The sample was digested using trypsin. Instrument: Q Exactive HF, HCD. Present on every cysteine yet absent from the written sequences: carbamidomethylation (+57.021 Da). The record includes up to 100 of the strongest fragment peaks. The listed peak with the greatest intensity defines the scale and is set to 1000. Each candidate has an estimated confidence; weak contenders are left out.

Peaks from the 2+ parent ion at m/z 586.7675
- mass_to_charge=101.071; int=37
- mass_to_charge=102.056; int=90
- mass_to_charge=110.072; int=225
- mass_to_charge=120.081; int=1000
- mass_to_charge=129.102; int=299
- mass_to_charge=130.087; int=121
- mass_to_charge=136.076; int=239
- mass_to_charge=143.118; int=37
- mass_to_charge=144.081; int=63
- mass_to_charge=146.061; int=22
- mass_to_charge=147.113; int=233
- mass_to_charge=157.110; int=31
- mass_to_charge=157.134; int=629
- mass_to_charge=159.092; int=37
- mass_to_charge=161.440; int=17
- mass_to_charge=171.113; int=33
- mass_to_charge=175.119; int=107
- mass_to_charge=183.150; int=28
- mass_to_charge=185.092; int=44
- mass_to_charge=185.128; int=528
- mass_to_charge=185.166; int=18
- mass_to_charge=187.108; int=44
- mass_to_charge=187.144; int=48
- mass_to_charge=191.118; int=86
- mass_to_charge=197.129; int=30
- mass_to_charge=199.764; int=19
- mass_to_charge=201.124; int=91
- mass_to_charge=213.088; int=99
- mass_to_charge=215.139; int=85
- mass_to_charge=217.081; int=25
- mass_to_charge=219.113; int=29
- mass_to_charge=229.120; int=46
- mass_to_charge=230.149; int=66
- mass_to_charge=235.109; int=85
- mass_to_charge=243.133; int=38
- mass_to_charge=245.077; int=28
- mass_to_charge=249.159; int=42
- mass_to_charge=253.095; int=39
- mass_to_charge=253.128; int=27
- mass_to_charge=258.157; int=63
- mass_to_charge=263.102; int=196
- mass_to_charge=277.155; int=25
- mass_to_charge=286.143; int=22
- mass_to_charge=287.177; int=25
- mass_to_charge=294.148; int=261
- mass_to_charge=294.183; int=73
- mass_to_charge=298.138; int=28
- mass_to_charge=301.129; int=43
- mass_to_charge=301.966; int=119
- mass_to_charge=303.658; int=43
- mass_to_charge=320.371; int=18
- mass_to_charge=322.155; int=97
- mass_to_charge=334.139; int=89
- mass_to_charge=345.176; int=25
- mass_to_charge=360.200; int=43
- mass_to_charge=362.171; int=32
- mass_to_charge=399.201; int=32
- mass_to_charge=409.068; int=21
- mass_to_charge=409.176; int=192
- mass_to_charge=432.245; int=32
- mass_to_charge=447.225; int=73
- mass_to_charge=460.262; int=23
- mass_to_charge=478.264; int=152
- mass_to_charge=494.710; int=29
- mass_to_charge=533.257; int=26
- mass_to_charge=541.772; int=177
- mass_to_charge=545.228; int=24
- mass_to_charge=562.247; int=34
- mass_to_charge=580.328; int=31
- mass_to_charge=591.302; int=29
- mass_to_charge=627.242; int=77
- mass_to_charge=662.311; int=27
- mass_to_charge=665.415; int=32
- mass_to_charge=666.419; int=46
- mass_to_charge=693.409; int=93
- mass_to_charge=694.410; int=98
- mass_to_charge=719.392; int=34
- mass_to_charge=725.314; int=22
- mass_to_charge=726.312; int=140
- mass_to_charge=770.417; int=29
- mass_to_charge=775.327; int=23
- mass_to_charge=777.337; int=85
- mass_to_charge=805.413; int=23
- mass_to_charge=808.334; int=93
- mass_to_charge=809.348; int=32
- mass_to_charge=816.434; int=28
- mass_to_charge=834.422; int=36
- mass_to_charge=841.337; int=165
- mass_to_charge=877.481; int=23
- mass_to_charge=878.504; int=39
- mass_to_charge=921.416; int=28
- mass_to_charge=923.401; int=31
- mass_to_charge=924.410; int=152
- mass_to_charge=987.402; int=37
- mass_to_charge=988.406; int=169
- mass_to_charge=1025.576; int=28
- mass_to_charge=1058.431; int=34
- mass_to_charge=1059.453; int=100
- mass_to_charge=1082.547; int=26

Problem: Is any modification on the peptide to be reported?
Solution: Affirmative: dioxidation on W6 and oxidation on M8.

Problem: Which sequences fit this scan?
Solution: LAFDVW(+31.99)DM(+15.99)K (probable, 90%)

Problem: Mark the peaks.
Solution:
120.081	immonium F
157.134	a2
185.128	b2
129.102	y1-H2O
294.148	y2
147.113	y1
263.102	FD internal
409.176	y3
988.406	y7
841.337	y6
924.410	y7-CH4SO
726.312	y5
130.087	y1-NH3
1059.453	y8
334.139	AFD internal
191.118	AF-CO internal
235.109	FD-CO internal
777.337	y6-CH4SO
627.242	y4
447.225	b4
230.149	y2-CH4SO
159.092	immonium W
362.171	FDV internal
494.710	y7(2+)
219.113	AF internal
662.311	y5-CH4SO
345.176	y3-CH4SO

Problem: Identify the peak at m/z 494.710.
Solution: m/z 494.710 is identified as y7(2+), representing the last 7 residues (FDVWDMK), charge 2+.

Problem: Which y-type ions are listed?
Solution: y1, y2, y3, y4, y5, y6, y7 and y8.